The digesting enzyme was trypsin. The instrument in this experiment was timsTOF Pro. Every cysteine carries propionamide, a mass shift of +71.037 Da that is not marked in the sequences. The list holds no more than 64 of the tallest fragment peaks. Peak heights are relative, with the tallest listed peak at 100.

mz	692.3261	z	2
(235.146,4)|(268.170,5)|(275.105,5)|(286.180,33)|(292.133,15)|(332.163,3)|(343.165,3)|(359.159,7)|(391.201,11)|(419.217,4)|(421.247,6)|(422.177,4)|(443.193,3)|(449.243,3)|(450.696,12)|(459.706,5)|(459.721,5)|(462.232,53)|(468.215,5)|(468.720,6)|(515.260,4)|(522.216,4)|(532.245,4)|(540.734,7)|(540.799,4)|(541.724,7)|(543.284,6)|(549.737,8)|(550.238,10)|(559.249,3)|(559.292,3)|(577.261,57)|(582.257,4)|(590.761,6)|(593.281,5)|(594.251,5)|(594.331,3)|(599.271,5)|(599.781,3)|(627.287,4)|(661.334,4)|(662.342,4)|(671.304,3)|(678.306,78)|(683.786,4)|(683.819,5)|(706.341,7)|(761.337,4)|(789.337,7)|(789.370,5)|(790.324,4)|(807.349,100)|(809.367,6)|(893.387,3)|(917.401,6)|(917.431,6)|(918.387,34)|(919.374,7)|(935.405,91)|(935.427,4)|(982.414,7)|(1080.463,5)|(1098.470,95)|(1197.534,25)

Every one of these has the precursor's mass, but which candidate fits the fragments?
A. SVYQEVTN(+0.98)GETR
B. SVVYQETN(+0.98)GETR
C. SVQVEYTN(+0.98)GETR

B fits best. b and y ion matches: 6 for A, 13 for B and 7 for C.

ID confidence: very strong, 99%
What each peak is: 462.232: y4+ | 577.261: y5+ | 678.306: y6+ | 807.349: y7+ | 935.405: y8+ | 468.215: y8++ | 1098.470: y9+ | 549.737: y9++ | 1197.534: y10+ | 599.271: y10++ | 286.180: b3+ | 449.243: b4+ | 706.341: b6+ | 559.249: y5-H2O+ | 789.337: y7-H2O+ | 790.324: y7-NH3+ | 917.401: y8-H2O+ | 918.387: y8-NH3+ | 1080.463: y9-H2O+ | 540.734: y9-H2O++ | 590.761: y10-NH3++ | 268.170: b3-H2O+ | 559.292: b5-H2O+ | 789.370: b7-H2O+ | 421.247: a4+ | 683.819: precursor-NH3++ | 359.159: int QET | 522.216: int YQET